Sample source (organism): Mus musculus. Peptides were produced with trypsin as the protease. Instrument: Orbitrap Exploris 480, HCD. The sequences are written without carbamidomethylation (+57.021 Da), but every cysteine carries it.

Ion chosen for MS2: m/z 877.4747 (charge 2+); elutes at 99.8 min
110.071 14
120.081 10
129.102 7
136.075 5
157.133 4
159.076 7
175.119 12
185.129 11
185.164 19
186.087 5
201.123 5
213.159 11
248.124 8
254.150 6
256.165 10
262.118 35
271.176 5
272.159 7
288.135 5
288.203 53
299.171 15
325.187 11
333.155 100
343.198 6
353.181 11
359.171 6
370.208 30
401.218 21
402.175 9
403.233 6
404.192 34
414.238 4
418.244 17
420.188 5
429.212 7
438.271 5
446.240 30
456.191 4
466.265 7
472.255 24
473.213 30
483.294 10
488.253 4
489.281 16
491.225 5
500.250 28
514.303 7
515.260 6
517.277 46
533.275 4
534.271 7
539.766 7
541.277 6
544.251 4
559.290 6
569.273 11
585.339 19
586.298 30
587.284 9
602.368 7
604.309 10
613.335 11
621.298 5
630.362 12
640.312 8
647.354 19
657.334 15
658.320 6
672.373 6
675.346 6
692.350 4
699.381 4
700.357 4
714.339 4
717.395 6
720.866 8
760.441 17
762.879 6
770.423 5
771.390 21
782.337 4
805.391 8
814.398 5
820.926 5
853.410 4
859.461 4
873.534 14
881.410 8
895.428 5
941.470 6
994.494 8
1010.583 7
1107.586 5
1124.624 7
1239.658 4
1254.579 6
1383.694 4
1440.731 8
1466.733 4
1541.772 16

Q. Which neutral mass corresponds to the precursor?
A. 1752.935 Da, calculated as (m/z − 1.00728) × 2.

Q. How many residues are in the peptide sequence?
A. 16 residues in total.

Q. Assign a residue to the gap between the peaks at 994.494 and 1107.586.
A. The gap is 113.092, which matches leucine or isoleucine (L/I), residue mass 113.084.

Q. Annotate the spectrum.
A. 175.119 = y1, 288.203 = y2, 403.233 = y3, 534.271 = y4, 647.354 = y5, 760.441 = y6, 1010.583 = y8, 1124.624 = y9, 1239.658 = y10, 1383.694 = y12, 692.350 = y12²⁺, 1440.731 = y13, 720.866 = y13²⁺, 1541.772 = y14, 771.390 = y14²⁺, 820.926 = y15²⁺, 213.159 = b2, 881.410 = b9, 994.494 = b10, 1107.586 = b11, 1466.733 = b14, 271.176 = y2-NH3, 762.879 = y14-NH3²⁺, 185.164 = a2, 110.071 = imm(H)

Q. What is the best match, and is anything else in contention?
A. IVTGGSDNHLILMDLR, 90%

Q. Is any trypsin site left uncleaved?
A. Missed sites: 0.

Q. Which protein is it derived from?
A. Serine hydroxymethyltransferase, cytosolic (Shmt1, P50431), residues 343 to 358.

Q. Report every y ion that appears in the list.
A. y1, y2, y3, y4, y5, y6, y8, y9, y10, y12, y13, y14 and y15.